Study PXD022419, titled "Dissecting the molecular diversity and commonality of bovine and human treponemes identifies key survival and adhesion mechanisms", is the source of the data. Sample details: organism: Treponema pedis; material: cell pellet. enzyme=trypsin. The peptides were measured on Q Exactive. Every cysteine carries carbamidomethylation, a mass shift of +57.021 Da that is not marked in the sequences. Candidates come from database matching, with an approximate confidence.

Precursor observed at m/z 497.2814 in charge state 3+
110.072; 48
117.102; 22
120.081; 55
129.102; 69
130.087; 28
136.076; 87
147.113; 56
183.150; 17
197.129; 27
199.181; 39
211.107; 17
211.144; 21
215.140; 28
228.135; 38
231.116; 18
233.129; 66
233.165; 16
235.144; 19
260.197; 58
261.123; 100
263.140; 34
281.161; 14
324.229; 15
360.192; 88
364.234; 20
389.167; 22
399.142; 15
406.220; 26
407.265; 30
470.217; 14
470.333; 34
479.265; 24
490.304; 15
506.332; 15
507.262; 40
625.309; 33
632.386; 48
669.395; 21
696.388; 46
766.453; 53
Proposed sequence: IIHGM[Oxidation]GVPYVFIK (confidence 99%)
Mods: oxidation on M5
Elemental formula: C72H112N16O16S
Calculated mass: 1488.8163 Da
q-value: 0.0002
Protein: pyridoxal kinase (thiD, S6A379)
Protein positions: 164-176
Peak assignments: 360.192: int. VPY; 136.076: immonium Y; 129.102: y1-18; 260.197: y2; 147.113: y1; 120.081: immonium F; 766.453: y6; 110.072: immonium H; 507.262: int. PYVF; 199.181: a2; 625.309: b6; 407.265: y3; 130.087: y1-17; 669.395: y5; 364.234: b3; 399.142: int. HGM[Oxidation]G; 506.332: y4